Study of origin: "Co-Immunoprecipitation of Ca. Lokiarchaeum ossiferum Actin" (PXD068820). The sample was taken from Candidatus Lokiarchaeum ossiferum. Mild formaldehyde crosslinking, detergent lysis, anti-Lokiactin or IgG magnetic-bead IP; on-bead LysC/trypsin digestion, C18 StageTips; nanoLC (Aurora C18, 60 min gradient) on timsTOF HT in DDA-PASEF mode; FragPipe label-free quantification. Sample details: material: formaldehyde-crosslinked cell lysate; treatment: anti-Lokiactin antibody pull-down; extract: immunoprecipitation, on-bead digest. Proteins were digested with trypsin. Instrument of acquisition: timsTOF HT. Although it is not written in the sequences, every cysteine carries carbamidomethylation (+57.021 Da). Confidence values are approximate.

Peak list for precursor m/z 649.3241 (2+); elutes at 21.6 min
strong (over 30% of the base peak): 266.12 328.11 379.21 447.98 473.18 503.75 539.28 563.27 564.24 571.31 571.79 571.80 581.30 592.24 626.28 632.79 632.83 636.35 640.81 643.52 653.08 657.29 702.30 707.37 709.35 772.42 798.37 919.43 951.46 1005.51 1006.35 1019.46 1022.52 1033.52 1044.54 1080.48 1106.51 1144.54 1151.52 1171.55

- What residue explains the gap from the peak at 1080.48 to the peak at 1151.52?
  The difference is 71.04, which corresponds to alanine (A), residue mass 71.04.

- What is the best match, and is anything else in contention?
  HQINLEESEAK
Confidence in the match: 0.99

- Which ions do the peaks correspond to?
  m/z 563.27: y5
m/z 919.43: y8
m/z 266.12: b2
m/z 379.21: b3
m/z 951.46: b8
m/z 1080.48: b9
m/z 1151.52: b10
m/z 571.79: y10-H2O++
m/z 640.81: prec-NH3++

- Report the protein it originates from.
  histidine kinase (NEF87_003675, A0ABY6HVF1), residues 117 to 127.

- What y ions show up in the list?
  y5 and y8.

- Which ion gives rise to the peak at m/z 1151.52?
  m/z 1151.52 is b10: the first 10 residues (HQINLEESEA), charge 1+.

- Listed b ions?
  b2, b3, b8, b9 and b10.